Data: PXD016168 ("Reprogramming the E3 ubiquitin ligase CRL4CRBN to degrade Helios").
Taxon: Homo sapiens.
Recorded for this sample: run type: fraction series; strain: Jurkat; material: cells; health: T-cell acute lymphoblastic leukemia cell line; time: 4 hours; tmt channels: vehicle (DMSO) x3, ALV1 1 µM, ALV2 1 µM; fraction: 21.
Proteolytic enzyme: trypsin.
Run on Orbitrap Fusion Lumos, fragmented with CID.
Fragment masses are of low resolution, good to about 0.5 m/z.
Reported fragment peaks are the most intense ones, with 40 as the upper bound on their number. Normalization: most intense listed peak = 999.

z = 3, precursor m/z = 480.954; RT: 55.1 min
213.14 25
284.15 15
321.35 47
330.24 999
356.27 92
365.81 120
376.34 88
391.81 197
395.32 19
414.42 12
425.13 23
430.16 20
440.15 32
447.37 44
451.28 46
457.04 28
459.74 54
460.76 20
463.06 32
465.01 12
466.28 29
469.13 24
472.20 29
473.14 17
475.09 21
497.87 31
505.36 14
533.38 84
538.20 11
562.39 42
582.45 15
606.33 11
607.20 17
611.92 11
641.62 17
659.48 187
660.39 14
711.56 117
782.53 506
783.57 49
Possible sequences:
* [TMT6plex]-IAPAEAPDAK[TMT6plex] [firm]
PTMs: a TMT 6/10/11-plex tag on the N-terminus and a TMT 6/10/11-plex tag on K10; Elemental formula: C59[13C]8H111N13[15N]2O19; Calculated monoisotopic mass: 1439.8390 Da; Explained intensity: 82%; Cleavages seen: 6 of 9; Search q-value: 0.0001; Source protein: Insulin-like growth factor 2 mRNA-binding protein 3 (IGF2BP3, O00425); Species: Homo sapiens; Measured neutral mass: 1439.840 Da; Order not shown by the fragments: I1-A4
Fragment annotation: 330.24 y4^2 | 356.27 b5^2 | 365.81 y5^2 | 376.34 y1 | 391.81 b6^2 | 447.37 y2 | 497.87 b8^2 | 533.38 b9^2 | 562.39 y3 | 582.45 b4 | 659.48 y4 | 660.39 y4+i | 711.56 b5 | 782.53 b6 | 783.57 b6+i